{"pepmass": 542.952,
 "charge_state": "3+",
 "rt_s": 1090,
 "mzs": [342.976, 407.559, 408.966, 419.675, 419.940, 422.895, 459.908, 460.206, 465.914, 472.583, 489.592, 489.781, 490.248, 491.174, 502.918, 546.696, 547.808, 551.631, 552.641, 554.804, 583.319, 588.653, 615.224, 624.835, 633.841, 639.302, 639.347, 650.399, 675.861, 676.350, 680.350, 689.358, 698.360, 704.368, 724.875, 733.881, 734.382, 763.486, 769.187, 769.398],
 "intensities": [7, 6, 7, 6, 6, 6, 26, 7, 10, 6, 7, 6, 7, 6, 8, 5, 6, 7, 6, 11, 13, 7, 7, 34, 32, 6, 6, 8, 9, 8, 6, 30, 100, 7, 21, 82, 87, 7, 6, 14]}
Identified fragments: 650.40 (b6) | 763.49 (b7) | 554.80 (b10²⁺) | 583.32 (b11²⁺) | 633.84 (b12²⁺) | 698.36 (b13²⁺) | 733.88 (b14²⁺) | 769.40 (b15²⁺) | 624.84 (b12-H2O²⁺) | 689.36 (b13-H2O²⁺) | 724.88 (b14-H2O²⁺) | 734.38 (b14²⁺ iso1)
Candidate: HKAVLTIDETGTEAAA
Chance of being right: 0.99
Other possibilities: none found
Chemical formula: C69H115N19O26 | Monoisotopic mass: 1625.8261 Da | Bond coverage: 8 of 15 | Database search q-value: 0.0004 | Precursor neutral mass: 1625.834 Da

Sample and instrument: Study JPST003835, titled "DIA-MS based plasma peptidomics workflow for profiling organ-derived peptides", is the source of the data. Sample: Mus musculus. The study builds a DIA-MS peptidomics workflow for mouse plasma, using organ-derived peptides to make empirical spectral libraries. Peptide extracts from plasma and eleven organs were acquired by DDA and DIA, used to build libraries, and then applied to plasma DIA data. Recorded for this sample: material: liver; extract: endogenous peptide extract. Which protease was used? None; the peptides were measured undigested. Acquisition instrument: timsTOF HT.